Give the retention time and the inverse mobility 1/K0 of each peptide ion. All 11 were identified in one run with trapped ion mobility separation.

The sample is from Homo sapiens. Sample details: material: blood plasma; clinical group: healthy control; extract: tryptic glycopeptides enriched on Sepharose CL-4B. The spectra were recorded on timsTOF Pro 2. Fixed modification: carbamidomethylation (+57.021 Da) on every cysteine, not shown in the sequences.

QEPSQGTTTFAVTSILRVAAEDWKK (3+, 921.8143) RT 21.5 min; 1/K0 = 1.142
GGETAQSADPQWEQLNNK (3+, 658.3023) RT 11.3 min; 1/K0 = 0.854
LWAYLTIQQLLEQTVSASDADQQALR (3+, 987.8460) RT 26.0 min; 1/K0 = 1.148
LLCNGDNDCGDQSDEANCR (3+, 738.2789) RT 7.7 min; 1/K0 = 0.873
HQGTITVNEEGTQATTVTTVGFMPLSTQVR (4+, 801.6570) RT 17.4 min; 1/K0 = 1.043
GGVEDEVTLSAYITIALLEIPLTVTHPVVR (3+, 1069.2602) RT 28.1 min; 1/K0 = 1.221
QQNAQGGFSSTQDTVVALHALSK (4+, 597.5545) RT 15.3 min; 1/K0 = 0.932
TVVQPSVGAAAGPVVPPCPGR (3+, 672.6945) RT 13.5 min; 1/K0 = 1.014
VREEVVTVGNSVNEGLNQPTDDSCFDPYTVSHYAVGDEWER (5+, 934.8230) RT 17.2 min; 1/K0 = 1.055
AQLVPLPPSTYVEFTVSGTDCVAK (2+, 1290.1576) RT 20.0 min; 1/K0 = 1.335
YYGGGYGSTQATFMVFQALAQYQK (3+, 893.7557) RT 22.5 min; 1/K0 = 1.081